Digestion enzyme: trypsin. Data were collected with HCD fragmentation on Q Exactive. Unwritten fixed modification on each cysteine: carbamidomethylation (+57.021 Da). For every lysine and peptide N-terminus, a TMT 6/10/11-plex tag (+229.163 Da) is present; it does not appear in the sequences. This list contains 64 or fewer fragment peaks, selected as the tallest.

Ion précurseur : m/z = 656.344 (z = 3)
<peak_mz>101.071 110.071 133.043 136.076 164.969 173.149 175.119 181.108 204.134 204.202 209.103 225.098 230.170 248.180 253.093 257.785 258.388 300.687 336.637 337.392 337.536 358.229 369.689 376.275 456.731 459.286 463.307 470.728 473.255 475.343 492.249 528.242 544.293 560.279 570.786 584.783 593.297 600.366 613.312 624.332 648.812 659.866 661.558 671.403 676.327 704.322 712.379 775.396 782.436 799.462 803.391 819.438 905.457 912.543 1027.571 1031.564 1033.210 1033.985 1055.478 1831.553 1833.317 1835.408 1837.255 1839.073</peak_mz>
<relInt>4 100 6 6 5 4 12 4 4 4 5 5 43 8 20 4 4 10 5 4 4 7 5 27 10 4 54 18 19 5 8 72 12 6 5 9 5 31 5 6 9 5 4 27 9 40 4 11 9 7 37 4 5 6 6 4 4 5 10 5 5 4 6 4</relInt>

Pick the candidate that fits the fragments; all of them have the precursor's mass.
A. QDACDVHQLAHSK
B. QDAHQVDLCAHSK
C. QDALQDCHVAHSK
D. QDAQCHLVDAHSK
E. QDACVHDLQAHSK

E
Matched ions (b and y): 14 for A, 10 for B, 10 for C, 10 for D and 18 for E.

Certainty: confident, 99%
Peak identities: 376.275 -> y1 +K, 463.307 -> y2 +S, 600.366 -> y3 +H, 300.687 -> y3++, 671.403 -> y4 +A, 799.462 -> y5 +Q, 912.543 -> y6 +L, 1027.571 -> y7 +D, 358.229 -> b1 +Q, 473.255 -> b2 +D, 544.293 -> b3 +A, 704.322 -> b4 +C, 803.391 -> b5 +V, 470.728 -> b6++ +H, 1055.478 -> b7 +D, 528.242 -> b7++, 584.783 -> b8++ +L, 648.812 -> b9++ +Q, 782.436 -> y5-NH3, 676.327 -> a4, 775.396 -> a5, 181.108 -> internal AH-CO, 209.103 -> internal AH, 225.098 -> internal HS, 253.093 -> internal HD, 101.071 -> Imm-Q, 110.071 -> Imm-H, 133.043 -> Imm-C(cam), 230.170 -> tag ion